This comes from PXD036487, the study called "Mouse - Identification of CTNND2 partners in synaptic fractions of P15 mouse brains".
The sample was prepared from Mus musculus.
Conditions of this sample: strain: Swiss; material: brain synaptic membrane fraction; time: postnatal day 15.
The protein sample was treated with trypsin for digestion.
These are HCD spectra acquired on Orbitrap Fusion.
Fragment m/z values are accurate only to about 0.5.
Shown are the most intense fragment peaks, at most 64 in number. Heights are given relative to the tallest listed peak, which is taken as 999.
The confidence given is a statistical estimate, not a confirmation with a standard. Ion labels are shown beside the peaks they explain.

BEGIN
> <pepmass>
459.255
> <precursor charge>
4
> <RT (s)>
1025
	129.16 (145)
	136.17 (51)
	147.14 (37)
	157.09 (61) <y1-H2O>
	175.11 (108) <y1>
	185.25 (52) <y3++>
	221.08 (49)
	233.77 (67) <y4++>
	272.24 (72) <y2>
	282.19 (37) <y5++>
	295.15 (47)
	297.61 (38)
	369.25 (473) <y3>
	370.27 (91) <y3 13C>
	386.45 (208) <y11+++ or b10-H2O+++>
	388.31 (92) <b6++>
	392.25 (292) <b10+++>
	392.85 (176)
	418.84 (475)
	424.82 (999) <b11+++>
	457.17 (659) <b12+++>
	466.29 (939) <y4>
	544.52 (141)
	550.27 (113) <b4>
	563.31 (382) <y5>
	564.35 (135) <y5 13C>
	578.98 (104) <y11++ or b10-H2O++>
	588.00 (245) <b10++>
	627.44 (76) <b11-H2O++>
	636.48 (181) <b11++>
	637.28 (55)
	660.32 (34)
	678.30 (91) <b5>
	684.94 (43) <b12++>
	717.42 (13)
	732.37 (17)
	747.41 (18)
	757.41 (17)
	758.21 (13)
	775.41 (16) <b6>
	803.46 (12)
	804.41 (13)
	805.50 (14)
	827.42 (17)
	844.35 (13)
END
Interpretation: YRTEKPSKSPPPPPPR
Est. probability: 99%
Alternative assignments: none in contention
Calculated monoisotopic mass: 1832.9897 Da
Explained intensity: 80%
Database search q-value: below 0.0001
Protein match: SRC kinase signaling inhibitor 1 (Srcin1, Q9QWI6)
Residues the ladder does not order: Y1-E4, S7-P10